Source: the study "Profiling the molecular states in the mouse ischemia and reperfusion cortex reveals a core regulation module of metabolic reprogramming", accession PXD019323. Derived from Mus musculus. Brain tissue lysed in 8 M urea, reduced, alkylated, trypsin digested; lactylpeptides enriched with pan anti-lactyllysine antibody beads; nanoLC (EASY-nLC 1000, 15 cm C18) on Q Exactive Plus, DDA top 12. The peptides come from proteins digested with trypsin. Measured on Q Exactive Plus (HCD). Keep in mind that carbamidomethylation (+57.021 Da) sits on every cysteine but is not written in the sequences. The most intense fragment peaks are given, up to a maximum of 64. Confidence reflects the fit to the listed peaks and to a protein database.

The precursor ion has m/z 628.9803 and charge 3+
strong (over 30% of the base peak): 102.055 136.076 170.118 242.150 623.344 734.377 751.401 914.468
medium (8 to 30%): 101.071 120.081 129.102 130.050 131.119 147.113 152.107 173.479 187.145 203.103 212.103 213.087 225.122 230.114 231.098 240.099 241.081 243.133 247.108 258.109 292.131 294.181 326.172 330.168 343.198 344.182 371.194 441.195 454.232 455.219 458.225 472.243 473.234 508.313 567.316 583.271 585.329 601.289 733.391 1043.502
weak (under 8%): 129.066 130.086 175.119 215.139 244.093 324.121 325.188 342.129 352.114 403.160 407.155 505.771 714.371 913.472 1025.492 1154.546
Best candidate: LQTELEQEYQDK(hib)FK (prob. 0.90)
Modifications: hydroxyisobutyrylation on K12
Formula: C84H129N19O30
Marked peaks: Q immonium (101.071), E immonium (102.055), F immonium (120.081), y1-H2O (129.102), y1-NH3 (130.086), Y immonium (136.076), y1 (147.113), int(TE-CO) (203.103), int(QT-H2O) (212.103), int(TE-H2O) (213.087), int(EL-CO) (215.139), b2-NH3 (225.122), int(QT) (230.114), int(TE) (231.098), int(EQ-H2O) (240.099), b2 (242.150), int(EL) (243.133), int(QD) (244.093), int(EQ) (258.109), int(YQ) (292.131), y2 (294.181), b3-H2O (325.188), b3-NH3 (326.172), int(DK(hib)) (330.168), b3 (343.198), int(TEL) (344.182), int(LEQ) (371.194), int(YQD) (407.155), b4-H2O (454.232), b4-NH3 (455.219), int(QDK(hib)) (458.225), b4 (472.243), y3 (508.313), b5-H2O (567.316), b5 (585.329), y4 (623.344), b6 (714.371), y5-H2O (733.391), y5-NH3 (734.377), y5 (751.401), y6 (914.468), y7-H2O (1025.492), y7 (1043.502), y8-NH3 (1154.546)